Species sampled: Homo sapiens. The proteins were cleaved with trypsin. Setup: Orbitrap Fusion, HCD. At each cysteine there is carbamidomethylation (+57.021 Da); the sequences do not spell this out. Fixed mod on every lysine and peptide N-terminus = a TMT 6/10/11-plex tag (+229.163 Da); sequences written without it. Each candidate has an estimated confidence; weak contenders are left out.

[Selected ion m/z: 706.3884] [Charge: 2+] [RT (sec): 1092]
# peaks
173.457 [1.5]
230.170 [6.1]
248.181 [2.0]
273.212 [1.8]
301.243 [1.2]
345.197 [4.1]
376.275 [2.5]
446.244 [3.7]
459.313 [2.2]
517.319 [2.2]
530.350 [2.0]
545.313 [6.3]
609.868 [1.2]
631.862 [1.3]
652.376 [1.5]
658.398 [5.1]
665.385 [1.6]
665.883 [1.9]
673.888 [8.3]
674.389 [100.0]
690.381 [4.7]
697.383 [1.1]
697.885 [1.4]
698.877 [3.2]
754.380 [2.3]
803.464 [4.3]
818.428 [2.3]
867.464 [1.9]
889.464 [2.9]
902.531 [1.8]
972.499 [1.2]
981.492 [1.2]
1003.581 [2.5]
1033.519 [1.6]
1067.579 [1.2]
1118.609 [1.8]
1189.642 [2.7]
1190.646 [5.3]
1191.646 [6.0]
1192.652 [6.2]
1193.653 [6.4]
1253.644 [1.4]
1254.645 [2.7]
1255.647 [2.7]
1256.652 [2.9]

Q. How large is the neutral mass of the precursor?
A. With 1.00728 as the proton mass, (m/z − 1.00728) × 2 = 1410.762 Da.

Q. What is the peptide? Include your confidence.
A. DTVICAM[+15.9949]K
P(correct): 99%

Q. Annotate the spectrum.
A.
230.170	intact tag
345.197	b1
376.275	y1
446.244	b2
459.313	y2-CH4SO
517.319	a3
530.350	y3-CH4SO
545.313	b3
658.398	b4
674.389	prec-CH4SO++
690.381	y4-CH4SO
697.383	prec-H2O++
697.885	prec-H2O++ M+1
754.380	y4
803.464	y5-CH4SO
818.428	b5
867.464	y5
889.464	b6
902.531	y6-CH4SO
972.499	b7-CH4SO
1003.581	y7-CH4SO
1067.579	y7